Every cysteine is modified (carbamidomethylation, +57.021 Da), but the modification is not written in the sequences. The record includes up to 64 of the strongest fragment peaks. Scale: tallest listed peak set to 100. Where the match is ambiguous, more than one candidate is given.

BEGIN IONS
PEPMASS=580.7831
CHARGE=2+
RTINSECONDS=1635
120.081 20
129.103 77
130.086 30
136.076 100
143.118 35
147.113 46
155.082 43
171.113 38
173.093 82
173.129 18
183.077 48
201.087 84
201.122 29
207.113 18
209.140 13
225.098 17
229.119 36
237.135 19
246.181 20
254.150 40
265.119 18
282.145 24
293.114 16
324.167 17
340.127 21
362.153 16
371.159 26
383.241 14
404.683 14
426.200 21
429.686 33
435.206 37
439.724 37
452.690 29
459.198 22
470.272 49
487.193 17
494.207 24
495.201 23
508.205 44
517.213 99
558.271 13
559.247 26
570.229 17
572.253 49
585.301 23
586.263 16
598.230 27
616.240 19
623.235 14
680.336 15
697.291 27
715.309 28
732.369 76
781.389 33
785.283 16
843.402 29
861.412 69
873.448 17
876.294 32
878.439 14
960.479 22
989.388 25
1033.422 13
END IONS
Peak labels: y1+ 147.113, y2+ 246.181, y3+ 383.241, y4+ 470.272, y5+ 585.301, y6+ 732.369, y7+ 861.412, y8+ 960.479, b2+ 201.087, y1-H2O+ 129.103, y1-NH3+ 130.086, y7-H2O+ 843.402, b2-H2O+ 183.077, b3-H2O+ 282.145, a2+ 173.093, internal SHV 324.167, internal DSH 340.127, internal FDSH 487.193, immonium F 120.081
Candidate peptides: {"EAVEFDSHVK": "confident, 99%"}
Calculated mass: 1159.5510 Da | Mass error: +0.6 ppm | Intensity explained: 38% | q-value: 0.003 | Precursor neutral mass: 1159.552 Da | Order taken from the database: E1-A2

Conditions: Sample conditions: organism: Clostridium kluyveri-dominated enrichment culture; material: cell pellet; medium: mineral medium. For digestion, trypsin was used. Spectra were acquired by HCD fragmentation; the instrument was Q Exactive.